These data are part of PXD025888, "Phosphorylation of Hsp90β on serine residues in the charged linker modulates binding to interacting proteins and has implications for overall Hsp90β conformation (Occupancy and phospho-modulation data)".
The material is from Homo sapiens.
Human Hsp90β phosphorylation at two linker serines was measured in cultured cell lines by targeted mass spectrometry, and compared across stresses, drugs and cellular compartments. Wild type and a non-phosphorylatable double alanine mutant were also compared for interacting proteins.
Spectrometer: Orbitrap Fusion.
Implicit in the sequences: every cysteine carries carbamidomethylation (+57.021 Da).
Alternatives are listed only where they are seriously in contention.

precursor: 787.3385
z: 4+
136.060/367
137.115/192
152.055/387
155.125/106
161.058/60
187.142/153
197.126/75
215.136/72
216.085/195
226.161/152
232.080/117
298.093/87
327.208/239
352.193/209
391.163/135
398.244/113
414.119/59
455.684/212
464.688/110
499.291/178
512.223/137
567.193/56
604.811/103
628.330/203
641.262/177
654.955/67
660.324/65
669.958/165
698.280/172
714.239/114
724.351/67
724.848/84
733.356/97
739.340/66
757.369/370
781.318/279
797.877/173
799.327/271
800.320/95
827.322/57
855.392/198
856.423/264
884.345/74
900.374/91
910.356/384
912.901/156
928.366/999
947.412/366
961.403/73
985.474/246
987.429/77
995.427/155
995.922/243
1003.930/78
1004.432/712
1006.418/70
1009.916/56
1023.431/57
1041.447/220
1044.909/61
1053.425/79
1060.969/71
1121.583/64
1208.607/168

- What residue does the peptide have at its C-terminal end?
  Lysine, K.

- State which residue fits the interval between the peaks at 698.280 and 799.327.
  Between the peaks lies a gap of 101.047, matching threonine (T), for which the residue mass is 101.048.

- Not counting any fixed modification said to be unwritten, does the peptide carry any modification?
  Yes. What should be reported: phosphorylation on S11, a heavy SILAC label on K18 and a heavy SILAC label on K27.

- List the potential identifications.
  TLHCEGTEINS(ph)DDEQESK(+8)EVEETATAK(+8) - 99%

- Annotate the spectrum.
  137.115 is y1-H2O; 155.125 is y1; 187.142 is a2; 197.126 is b2-H2O; 215.136 is b2; 226.161 is y2; 298.093 is int HC; 327.208 is y3; 352.193 is b3; 391.163 is b7-H2O^2; 398.244 is y4; 455.684 is b8-H2O^2; 464.688 is b8^2; 499.291 is y5; 512.223 is b4; 604.811 is y11^2; 628.330 is y6; 641.262 is b5; 660.324 is y12-H2O^2; 698.280 is b6; 724.351 is y13-H2O^2; 724.848 is y13-NH3^2; 733.356 is y13^2; 757.369 is y7; 781.318 is b7-H2O; 797.877 is y14^2; 799.327 is b7; 800.320 is b7 iso1; 855.392 is y15^2; 856.423 is y8; 900.374 is a8; 910.356 is b8-H2O; 912.901 is y16^2; 928.366 is b8; 947.412 is y17-H3PO4^2; 985.474 is y9; 1004.432 is y18-H3PO4^2; 1023.431 is b9-H2O; 1041.447 is b9; 1044.909 is y18-NH3^2; 1053.425 is y18^2; 1060.969 is y19-H3PO4^2; 1121.583 is y10; 1208.607 is y11

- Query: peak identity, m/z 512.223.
  Peak at m/z 512.223, assigned b4: the first 4 residues (TLHC), charge 1+.

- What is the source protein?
  Condensin complex subunit 3 (NCAPG, Q9BPX3), residues 664 to 690.

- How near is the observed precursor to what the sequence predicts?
  That is an error of -0.1 ppm, since the calculated m/z is 787.3386.